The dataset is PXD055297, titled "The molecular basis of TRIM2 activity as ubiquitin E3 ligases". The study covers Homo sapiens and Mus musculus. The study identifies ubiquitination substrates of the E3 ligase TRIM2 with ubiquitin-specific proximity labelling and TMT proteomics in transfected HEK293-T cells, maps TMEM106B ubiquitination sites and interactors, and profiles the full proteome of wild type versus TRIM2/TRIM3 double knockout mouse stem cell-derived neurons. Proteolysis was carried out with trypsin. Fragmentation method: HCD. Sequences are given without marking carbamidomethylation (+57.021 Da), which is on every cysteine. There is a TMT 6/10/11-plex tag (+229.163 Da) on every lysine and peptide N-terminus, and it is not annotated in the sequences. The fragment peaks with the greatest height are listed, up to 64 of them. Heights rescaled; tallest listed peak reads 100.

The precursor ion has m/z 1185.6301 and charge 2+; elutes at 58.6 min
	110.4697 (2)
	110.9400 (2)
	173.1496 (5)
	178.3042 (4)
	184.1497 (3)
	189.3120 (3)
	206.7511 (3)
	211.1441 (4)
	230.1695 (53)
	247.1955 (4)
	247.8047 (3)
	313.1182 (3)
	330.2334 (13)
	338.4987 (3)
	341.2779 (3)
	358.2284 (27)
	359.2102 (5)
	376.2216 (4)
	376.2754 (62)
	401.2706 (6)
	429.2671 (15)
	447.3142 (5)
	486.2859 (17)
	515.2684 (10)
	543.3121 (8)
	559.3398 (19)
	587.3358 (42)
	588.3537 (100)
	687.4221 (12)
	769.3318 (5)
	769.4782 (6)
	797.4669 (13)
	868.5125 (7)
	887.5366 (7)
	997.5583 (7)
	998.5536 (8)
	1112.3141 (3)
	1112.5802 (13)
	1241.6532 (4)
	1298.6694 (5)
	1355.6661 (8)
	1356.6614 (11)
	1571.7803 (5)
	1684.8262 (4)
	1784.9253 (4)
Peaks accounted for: 211.14 is PL internal | 230.17 is cleaved tag | 330.23 is a(1) | 358.23 is b(1) | 376.28 is y(1) | 401.27 is a(2) | 429.27 is b(2) | 486.29 is b(3) | 559.34 is a(4) | 587.34 is b(4) | 588.35 is y(3) | 687.42 is y(4) | 769.48 is a(6) | 797.47 is b(6) | 868.51 is b(7) | 887.54 is y(6) | 997.56 is b(8) | 998.55 is b(8) 13C | 1112.58 is b(9) | 1241.65 is y(9)-NH3 | 1355.67 is b(11) | 1356.66 is b(11) 13C
Shortlist: {"QAGTPLAEDQDQSLVPDK": "99%"}
Molecular formula: C96[13C]8H170N24[15N]2O36 | Mass error: -1.0 ppm | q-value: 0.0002 | Protein's organism: Mus musculus | Measured neutral mass: 2369.246 Da